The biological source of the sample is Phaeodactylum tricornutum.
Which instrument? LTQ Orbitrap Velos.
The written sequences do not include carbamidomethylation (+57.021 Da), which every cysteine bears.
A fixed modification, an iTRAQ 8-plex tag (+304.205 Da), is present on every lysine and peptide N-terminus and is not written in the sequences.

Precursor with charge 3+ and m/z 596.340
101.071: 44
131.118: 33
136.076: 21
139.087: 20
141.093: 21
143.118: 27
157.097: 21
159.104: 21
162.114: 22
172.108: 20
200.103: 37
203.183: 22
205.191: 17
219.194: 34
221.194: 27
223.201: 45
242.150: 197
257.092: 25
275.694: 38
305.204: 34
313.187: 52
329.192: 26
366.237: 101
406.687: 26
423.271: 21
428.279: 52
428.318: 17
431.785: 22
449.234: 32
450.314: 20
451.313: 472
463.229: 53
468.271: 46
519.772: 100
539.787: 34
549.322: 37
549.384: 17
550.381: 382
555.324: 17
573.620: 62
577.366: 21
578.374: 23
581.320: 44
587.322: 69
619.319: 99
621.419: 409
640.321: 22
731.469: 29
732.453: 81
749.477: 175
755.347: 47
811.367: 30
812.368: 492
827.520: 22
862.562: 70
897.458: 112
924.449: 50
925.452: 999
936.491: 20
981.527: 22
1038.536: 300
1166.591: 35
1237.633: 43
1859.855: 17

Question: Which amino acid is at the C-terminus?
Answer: Lysine, written K.

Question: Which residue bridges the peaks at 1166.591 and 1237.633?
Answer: Subtraction gives 71.042, which matches the residue mass of alanine (A) (71.037).

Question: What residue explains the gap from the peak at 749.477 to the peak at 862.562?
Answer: Observed 113.085, residue mass 113.084, matched to leucine or isoleucine (L/I).

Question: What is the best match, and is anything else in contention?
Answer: YGDDGILQAVK
Reliability: near certain, 99%

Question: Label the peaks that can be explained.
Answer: 101.071 is imm Q, 136.076 is imm Y, 172.108 is QA-CO internal, 200.103 is QA internal, 242.150 is LQ internal, 275.694 is y2²⁺, 313.187 is LQA internal, 423.271 is y5-NH3²⁺, 431.785 is y5²⁺, 451.313 is y1, 468.271 is b1, 550.381 is y2, 621.419 is y3, 640.321 is b3, 731.469 is y4-H2O, 732.453 is y4-NH3, 749.477 is y4, 755.347 is b4, 812.368 is b5, 862.562 is y5, 897.458 is a6, 925.452 is b6, 1038.536 is b7, 1166.591 is b8, 1237.633 is b9

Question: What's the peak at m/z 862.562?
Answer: Ion y5 is the peak at m/z 862.562: the last 5 residues (LQAVK), charge 1+.

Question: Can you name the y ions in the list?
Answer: y1, y2, y3, y4 and y5.